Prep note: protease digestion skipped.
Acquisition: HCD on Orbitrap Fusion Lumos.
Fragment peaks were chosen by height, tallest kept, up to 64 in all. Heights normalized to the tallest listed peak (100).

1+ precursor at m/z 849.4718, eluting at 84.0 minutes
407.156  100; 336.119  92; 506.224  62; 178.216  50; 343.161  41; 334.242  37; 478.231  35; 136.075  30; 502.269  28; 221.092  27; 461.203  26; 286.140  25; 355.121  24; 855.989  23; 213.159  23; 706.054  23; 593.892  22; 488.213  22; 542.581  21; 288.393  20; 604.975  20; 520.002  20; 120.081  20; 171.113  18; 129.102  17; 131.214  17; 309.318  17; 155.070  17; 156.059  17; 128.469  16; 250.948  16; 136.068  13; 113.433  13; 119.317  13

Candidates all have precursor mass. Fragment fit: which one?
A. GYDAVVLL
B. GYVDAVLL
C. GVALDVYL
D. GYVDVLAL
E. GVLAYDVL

A
Matched b and y fragment ions: 4 for A, 2 for B, 0 for C, 1 for D and 0 for E.

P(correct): 95%
Ions assigned: 407.156: b4, 336.119: b3, 506.224: b5, 478.231: a5, 136.075: Imm-Y, 221.092: b2, 286.140: internal-DAV, 488.213: b5-18